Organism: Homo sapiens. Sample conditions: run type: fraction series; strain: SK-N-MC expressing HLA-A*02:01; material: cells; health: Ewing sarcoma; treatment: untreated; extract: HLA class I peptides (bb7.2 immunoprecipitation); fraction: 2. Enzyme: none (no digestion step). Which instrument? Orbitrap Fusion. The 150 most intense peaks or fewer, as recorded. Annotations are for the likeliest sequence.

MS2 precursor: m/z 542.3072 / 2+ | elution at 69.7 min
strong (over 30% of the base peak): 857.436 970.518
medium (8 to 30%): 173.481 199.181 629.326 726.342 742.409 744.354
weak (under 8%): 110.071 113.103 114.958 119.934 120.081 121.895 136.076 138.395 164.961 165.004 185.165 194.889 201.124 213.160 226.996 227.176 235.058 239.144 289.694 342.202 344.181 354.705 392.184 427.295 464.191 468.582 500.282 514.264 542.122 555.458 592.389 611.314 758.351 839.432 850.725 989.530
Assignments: 199.181 a(2), 227.176 b(2), 342.202 b(3), 344.181 y(3), 500.282 y(4), 514.264 internal DIER, 611.314 y(5)-H2O, 629.326 y(5), 742.409 y(6), 839.432 y(7)-H2O, 857.436 y(7), 970.518 y(8)
Shortlist: {"ILDIERPDL": "firm"}
Error: +2.5 ppm; Backbone bonds with an ion: 6 of 8; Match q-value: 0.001; From protein: Dematin (DMTN, Q08495); Protein positions: 53-61; Protein's organism: Homo sapiens